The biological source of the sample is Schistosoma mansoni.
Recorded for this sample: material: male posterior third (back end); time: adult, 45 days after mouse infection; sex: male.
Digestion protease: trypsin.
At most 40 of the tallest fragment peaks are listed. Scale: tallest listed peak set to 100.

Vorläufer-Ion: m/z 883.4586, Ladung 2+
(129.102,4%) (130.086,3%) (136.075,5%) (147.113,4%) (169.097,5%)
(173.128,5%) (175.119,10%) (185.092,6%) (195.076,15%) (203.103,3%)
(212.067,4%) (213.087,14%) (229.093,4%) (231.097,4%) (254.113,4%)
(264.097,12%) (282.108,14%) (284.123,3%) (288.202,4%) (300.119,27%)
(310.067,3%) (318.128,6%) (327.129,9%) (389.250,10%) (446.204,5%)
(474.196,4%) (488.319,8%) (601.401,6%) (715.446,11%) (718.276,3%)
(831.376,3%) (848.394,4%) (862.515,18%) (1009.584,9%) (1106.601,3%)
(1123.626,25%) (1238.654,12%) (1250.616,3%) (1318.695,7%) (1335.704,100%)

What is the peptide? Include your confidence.
ETSLPDNFFNLVTLR, 0.99

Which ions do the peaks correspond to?
- 175.12: y1
- 203.10: a2
- 213.09: b2-H2O
- 231.10: b2
- 288.20: y2
- 300.12: b3-H2O
- 318.13: b3
- 327.13: PDN internal
- 389.25: y3
- 474.20: PDNF internal
- 488.32: y4
- 601.40: y5
- 715.45: y6
- 862.52: y7
- 1009.58: y8
- 1106.60: y9-NH3
- 1123.63: y9
- 1238.65: y10
- 1335.70: y11

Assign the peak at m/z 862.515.
That peak, m/z 862.515, is y7: the last 7 residues (FNLVTLR), charge 1+.

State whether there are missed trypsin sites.
The peptide contains none.

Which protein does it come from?
Ras suppressor protein 1 (A0A5K4FEG8), residues 127 to 141.